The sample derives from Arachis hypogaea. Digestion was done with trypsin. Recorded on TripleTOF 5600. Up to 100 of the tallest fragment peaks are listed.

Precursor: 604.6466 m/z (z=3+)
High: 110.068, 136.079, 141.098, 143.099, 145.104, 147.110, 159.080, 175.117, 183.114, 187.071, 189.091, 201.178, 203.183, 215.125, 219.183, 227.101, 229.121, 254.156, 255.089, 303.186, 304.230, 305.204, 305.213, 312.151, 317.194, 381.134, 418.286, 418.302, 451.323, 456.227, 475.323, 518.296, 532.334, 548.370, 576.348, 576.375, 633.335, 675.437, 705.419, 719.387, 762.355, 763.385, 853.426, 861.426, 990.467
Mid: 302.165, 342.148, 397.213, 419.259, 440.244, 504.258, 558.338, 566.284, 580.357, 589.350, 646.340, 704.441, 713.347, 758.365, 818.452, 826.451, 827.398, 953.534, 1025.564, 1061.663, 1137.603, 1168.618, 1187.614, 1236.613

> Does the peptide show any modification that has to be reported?
Yes, the peptide is modified: an iTRAQ 8-plex tag on the N-terminus.

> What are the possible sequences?
[+304.2054]-LGTVFEVEDTLER
Confidence: high, 99%

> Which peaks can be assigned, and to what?
y1 at 175.117, cleaved tag at 305.213, b1 at 418.302, b2 at 475.323, y4 at 518.296, a3 at 548.370, b3-H2O at 558.338, b3 at 576.375, y5 at 633.335, b4 at 675.437, y6 at 762.355, y7 at 861.426, y8 at 990.467, y10 at 1236.613